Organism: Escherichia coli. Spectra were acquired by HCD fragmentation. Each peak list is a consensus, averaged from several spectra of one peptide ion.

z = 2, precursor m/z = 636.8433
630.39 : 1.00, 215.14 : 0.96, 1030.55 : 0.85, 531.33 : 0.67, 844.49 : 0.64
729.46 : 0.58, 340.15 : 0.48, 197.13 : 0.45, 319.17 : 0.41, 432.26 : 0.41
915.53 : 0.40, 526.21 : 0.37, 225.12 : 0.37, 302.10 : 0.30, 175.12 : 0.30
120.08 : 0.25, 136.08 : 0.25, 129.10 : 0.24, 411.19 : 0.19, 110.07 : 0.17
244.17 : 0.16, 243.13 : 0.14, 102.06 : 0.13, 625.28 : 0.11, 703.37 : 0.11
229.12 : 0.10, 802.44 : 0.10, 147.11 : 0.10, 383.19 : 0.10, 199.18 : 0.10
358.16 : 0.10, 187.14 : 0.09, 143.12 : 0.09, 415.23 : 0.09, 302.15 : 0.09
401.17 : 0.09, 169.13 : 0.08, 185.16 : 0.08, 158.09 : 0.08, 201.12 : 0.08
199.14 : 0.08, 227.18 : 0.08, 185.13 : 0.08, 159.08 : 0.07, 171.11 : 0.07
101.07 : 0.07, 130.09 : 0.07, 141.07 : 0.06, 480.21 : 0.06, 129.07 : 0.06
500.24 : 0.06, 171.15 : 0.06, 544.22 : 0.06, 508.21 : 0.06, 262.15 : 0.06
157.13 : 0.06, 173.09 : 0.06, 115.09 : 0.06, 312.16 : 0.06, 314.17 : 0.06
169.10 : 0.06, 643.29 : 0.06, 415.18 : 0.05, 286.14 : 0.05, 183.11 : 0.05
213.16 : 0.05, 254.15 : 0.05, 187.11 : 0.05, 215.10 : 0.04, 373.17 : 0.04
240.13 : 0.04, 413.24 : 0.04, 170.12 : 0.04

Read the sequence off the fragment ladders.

Neutral precursor mass: 1271.672 Da, from m/z 636.8433 at charge 2+.

Here is the y series, read from the C-terminus and starting from water plus a proton (19.018):
y1 175.12: +156.10 = R
y2 262.15: +87.03 = S
y3 319.17: +57.02 = G
y4 432.26: +113.09 = L/I
y5 531.33: +99.07 = V
y6 630.39: +99.06 = V
y7 729.46: +99.07 = V
y8 844.49: +115.03 = D
y9 915.53: +71.04 = A
y10 1030.55: +115.02 = D
How far from the last y ion to MH+? 242.13 = a gap that could be E + L/I, or K + N

In the b series, reading runs from the N-terminus and begins at a proton (1.007):
b2 243.13: +242.12 = a gap that could be E + L/I, or K + N
b3 358.16: +115.03 = D
b? 544.22: +186.06 = a gap that could be W, or A + D, or E + G
b? 643.29: +99.07 = V

Sequence with mass gaps: [242.12]DADVVVLGSR. L is written for L/I.

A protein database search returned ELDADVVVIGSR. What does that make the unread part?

EL weighs 242.127, for the gap of 242.12.
Peptide mass: 1271.672 Da (calculated).

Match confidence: 99%
Peak identities: y1 (175.12), y2 (262.15), y3 (319.17), y4 (432.26), y5 (531.33), y6 (630.39), y7 (729.46), y8 (844.49), y9 (915.53), y10 (1030.55), b2 (243.13), b3 (358.16), b5 (544.22), b6 (643.29), y1-NH3 (158.09), y3-NH3 (302.15), y4-NH3 (415.23), b2-H2O (225.12), b3-H2O (340.15), b4-H2O (411.19), b5-H2O (526.21), b6-H2O (625.28), a1 (102.06), a2 (215.14), IG-CO internal (143.12), IG internal (171.11), VV-CO internal (171.15), VI-CO internal (185.16), DV-CO internal (187.11), VV internal (199.14), LD-CO internal (201.12), VI internal (213.16), DV internal (215.10), LD internal (229.12), ADV internal (286.14), DAD internal (302.10), DVV internal (314.17), DADV internal (401.17), DVVV internal (413.24), LDAD internal (415.18)